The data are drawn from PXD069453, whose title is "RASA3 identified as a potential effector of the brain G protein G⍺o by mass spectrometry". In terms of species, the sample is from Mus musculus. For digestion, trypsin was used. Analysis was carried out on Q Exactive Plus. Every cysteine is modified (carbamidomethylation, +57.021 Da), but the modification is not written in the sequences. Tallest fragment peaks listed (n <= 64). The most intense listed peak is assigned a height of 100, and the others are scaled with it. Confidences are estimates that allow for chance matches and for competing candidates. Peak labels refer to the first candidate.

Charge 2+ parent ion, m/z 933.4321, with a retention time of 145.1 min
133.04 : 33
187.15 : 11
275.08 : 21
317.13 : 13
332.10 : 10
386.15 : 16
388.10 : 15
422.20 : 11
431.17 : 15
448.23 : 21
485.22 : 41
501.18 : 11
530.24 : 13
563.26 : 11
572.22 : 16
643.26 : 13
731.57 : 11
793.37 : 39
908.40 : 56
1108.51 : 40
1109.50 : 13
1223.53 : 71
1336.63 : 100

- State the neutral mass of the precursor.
  A neutral mass of 1864.850 Da follows from (m/z − 1.00728) × 2.

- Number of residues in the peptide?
  Residues: 16.

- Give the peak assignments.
  448.23: y3 | 563.26: y4 | 793.37: y6 | 908.40: y7 | 1108.51: y9 | 1223.53: y10 | 1336.63: y11 | 317.13: b3 | 431.17: b4 | 530.24: b5 | 275.08: internal CN | 332.10: internal GCN | 133.04: immonium C(cam)

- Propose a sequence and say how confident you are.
  VGCNVLDTVDMVDCLR
Est. probability: 99%

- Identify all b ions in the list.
  b3, b4 and b5.

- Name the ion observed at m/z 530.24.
  m/z 530.24 corresponds to b5, i.e. the first 5 residues (VGCNV), charge 1+.